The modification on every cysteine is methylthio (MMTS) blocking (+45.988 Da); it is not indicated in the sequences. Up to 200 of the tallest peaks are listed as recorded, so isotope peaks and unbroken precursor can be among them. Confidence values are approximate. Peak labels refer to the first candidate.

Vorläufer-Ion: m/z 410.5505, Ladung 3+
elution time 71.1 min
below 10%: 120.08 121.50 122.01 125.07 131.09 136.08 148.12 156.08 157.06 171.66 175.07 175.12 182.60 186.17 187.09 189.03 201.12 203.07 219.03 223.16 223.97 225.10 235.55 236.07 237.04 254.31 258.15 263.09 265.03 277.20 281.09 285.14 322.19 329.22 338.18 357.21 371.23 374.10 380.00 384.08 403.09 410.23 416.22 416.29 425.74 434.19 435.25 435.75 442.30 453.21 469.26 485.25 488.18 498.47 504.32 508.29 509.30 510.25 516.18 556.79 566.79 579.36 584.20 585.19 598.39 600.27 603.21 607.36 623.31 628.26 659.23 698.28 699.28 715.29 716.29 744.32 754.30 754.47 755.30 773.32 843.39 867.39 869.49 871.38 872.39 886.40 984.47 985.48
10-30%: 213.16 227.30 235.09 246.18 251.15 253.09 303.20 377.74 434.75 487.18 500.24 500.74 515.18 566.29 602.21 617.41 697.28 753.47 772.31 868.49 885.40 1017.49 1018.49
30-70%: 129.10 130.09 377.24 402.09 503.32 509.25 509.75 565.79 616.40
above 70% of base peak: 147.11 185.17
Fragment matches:
| m/z | ion |
|---|---|
| 147.11 | y1 +K |
| 246.18 | y2 +V |
| 303.20 | y3 +G |
| 416.29 | y4 +L |
| 503.32 | y5 +S |
| 616.40 | y6 +L |
| 753.47 | y7 +H |
| 377.24 | y7^2 |
| 868.49 | y8 +D |
| 434.75 | y8^2 |
| 1017.49 | y9 +C |
| 509.25 | y9^2 |
| 565.79 | y10^2 +I |
| 213.16 | b2 +VI |
| 984.47 | b9 |
| 129.10 | y1-18 |
| 130.09 | y1-17 |
| 598.39 | y6-18 |
| 425.74 | y8-18^2 |
| 500.24 | y9-18^2 |
| 556.79 | y10-18^2 |
| 185.17 | a2 |
| 201.12 | internal LS |
| 223.16 | internal HL-28 |
| 225.10 | internal DH-28 |
| 235.09 | internal IC-28 |
| 237.04 | internal CD-28 |
| 251.15 | internal HL |
| 253.09 | internal DH |
| 258.15 | internal SLG |
| 263.09 | internal IC |
| 265.03 | internal CD |
| 338.18 | internal HLS |
| 357.21 | internal SLGV |
| 371.23 | internal LSLG |
| 402.09 | internal CDH |
| 453.21 | internal DHLS |
| 515.18 | internal ICDH |
| 131.09 | y1-17 13C |
| 148.12 | y1 13C |
| 186.17 | a2 13C |
| 377.74 | y7^2 13C |
| 403.09 | internal CDH 13C |
| 435.25 | y8^2 13C |
| 435.75 | y8^2 13C2 |
| 500.74 | y9-18^2 13C |
| 504.32 | y5 13C |
| 509.75 | y9^2 13C |
| 510.25 | y9^2 13C2 |
| 516.18 | internal ICDH 13C |
| 566.29 | y10^2 13C |
| 566.79 | y10^2 13C2 |
| 617.41 | y6 13C |
| 754.47 | y7 13C |
| 869.49 | y8 13C |
| 985.48 | b9 13C |
| 1018.49 | y9 13C |
First choice: VICDHLSLGVK, 99%
PTMs: only the fixed ones
Monoisotopic mass: 1228.6308 Da
Precursor mass error: -0.9 ppm
Bonds covered: 10 of 10
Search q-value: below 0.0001
Source protein: UDP-arabinopyranose mutase 2 (RGP2, Q9LFW1)
Neutral mass: 1228.630 Da
Stretches of unproven order: none

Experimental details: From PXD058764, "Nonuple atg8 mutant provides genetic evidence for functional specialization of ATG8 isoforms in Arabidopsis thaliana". The sample was prepared from Arabidopsis thaliana. Seedlings in ½ MS or nitrogen-free ½ MS overnight, 50 µM biotin 1 h; streptavidin pull-down, on-bead trypsin digestion; nanoLC C18 120 min gradient, Orbitrap Exploris 480 DDA with FAIMS (CV −45/−60/−75 V). The sample: strain: Col-0; material: seedlings, 7-day-old; extract: streptavidin pull-down of biotinylated proteins, on-bead trypsin digest. The protease used was trypsin. Recorded with HCD fragmentation (instrument: Orbitrap Exploris 480).